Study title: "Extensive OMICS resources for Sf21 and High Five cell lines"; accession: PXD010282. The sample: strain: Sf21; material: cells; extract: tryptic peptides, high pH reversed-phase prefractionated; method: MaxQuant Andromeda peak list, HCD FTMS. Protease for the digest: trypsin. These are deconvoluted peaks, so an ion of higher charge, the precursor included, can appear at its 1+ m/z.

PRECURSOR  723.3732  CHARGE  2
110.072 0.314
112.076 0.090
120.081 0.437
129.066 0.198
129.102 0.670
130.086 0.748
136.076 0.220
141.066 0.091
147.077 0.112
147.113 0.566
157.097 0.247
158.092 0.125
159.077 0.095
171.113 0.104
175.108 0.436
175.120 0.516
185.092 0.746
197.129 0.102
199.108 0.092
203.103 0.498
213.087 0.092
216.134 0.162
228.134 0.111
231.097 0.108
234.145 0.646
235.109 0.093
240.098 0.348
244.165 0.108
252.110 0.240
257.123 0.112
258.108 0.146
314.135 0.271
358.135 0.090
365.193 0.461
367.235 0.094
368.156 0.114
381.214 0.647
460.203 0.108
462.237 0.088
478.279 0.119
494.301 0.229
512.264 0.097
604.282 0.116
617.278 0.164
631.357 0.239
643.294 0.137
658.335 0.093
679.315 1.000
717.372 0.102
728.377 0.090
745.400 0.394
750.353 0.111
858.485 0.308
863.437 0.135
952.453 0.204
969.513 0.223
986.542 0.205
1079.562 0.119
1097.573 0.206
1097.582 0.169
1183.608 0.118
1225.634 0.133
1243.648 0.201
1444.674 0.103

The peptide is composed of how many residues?
Residues: 12.

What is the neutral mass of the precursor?
Neutral mass: 1444.732 Da; formula: (m/z − 1.00728) × 2.

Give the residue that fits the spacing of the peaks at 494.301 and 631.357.
The interval measures 137.056 and matches histidine (H), residue mass 137.059.

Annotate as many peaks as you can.
147.113 is y1 | 234.145 is y2 | 381.214 is y3 | 494.301 is y4 | 631.357 is y5 | 745.400 is y6 | 858.485 is y7 | 986.542 is y8 | 1243.648 is y10 | 203.103 is b2 | 460.203 is b4 | 952.453 is b8 | 129.102 is y1-H2O | 130.086 is y1-NH3 | 216.134 is y2-H2O | 728.377 is y6-NH3 | 969.513 is y8-NH3 | 1097.573 is y9-NH3 | 1225.634 is y10-H2O | 185.092 is b2-H2O | 314.135 is b3-H2O | 175.108 is a2 | 213.087 is TE-H2O internal | 228.134 is IN internal | 231.097 is TE internal | 235.109 is FS internal | 240.098 is EQ-H2O internal | 252.110 is NH internal | 257.123 is QQ internal | 258.108 is EQ internal | 365.193 is INH internal | 478.279 is INHI internal | 512.264 is NHIF internal | 110.072 is immonium H | 120.081 is immonium F

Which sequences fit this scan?
TTEQQINHIFSK 0.99

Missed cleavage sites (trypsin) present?
Count: 0.

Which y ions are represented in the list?
y1, y2, y3, y4, y5, y6, y7, y8 and y10.

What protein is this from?
SFRICE_013847 (SFRICE_013847, A0A2H1WTV5, Spodoptera frugiperda), residues 151 to 162; it is shared, with other genes numbering 2.